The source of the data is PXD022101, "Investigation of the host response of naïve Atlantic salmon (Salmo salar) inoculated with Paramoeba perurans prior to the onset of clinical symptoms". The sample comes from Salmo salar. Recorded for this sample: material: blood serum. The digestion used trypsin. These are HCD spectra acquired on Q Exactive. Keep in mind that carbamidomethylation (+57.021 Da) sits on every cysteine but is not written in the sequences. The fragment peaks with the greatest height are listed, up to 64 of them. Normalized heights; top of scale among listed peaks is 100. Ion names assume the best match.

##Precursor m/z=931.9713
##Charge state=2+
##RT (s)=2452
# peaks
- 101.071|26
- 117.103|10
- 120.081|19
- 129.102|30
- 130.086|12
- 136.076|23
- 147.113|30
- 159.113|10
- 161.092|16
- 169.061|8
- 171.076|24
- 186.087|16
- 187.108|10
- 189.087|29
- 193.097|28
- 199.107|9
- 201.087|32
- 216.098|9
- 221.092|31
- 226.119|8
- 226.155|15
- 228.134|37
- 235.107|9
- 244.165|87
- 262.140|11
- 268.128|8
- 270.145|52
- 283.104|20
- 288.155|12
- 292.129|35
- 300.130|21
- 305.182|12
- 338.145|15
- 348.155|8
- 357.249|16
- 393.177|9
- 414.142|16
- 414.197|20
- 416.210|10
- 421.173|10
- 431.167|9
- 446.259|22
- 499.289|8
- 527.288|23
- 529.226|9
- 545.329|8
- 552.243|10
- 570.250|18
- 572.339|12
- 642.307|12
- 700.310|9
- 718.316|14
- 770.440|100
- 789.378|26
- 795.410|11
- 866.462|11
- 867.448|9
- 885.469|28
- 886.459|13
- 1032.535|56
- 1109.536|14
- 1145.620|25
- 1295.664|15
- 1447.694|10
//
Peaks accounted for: 147.113 = y(1) | 244.165 = y(2) | 357.249 = y(3) | 572.339 = y(5) | 770.440 = y(7) | 885.469 = y(8) | 1032.535 = y(9) | 1145.620 = y(10) | 189.087 = b(2) | 288.155 = b(3) | 416.210 = b(4) | 718.316 = b(7) | 129.102 = y(1)-H2O | 130.086 = y(1)-NH3 | 226.155 = y(2)-H2O | 867.448 = y(8)-H2O | 171.076 = b(2)-H2O | 270.145 = b(3)-H2O | 570.250 = b(6)-NH3 | 700.310 = b(7)-H2O | 161.092 = a(2) | 159.113 = int. SV-CO | 186.087 = int. QG | 187.108 = int. SV | 199.107 = int. PT | 216.098 = int. SQ | 228.134 = int. VQ | 300.130 = int. QGN | 414.197 = int. PTSQ | 101.071 = Q immonium | 120.081 = F immonium
Assignment: TSVQGNMIFDPTSQLPK
Certainty: high
Modified residues: none
Chemical formula: C81H131N21O27S
Theoretical neutral mass: 1861.9244 Da
Error: +2.0 ppm
Source protein: Apolipoprotein B-100 (LOC106571178, A0A1S3M854)
Species: Salmo salar
Neutral mass: 1861.928 Da
Looks chimeric with: GYAEFSVDQASYVALDK [z=2] - 221.092 = b(2) | 262.140 = y(2) | 292.129 = b(3) | 421.173 = b(4) | 446.259 = y(4) | 545.329 = y(5) | 866.462 = y(8)